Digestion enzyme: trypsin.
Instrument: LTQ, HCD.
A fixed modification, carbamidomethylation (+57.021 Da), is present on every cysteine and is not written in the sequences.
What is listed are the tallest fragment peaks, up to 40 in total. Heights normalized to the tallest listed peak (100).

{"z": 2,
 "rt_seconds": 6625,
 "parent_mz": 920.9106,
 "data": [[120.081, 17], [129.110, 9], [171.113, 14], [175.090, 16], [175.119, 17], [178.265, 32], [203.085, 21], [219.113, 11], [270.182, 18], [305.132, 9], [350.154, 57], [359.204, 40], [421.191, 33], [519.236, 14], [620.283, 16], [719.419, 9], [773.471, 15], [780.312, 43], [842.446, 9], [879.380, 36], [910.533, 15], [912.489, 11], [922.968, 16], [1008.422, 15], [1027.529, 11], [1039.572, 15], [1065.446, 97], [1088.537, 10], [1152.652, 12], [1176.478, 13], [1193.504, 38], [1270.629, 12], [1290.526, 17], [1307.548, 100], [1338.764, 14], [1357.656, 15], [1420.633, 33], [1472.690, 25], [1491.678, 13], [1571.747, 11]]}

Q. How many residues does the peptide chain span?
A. It contains 16 residues.

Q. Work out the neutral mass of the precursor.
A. The expression (m/z − 1.00728) × 2 evaluates to 1839.807 Da.

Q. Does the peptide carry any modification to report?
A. No, none to report.

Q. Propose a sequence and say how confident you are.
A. AMFALNQGEVCTCPSR 99%

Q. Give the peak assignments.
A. 1307.55 -> y11 | 1065.45 -> y9 | 350.15 -> b3 | 780.31 -> y6 | 359.20 -> y3 | 1193.50 -> y10 | 879.38 -> y7 | 1420.63 -> y12 | 421.19 -> b4 | 203.09 -> b2 | 175.12 -> y1 | 120.08 -> imm(F) | 1290.53 -> y11-17 | 175.09 -> a2 | 620.28 -> y5 | 1008.42 -> y8 | 519.24 -> y4 | 1491.68 -> y13 | 1176.48 -> y10-17 | 219.11 -> internal FA

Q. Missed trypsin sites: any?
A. Zero missed sites.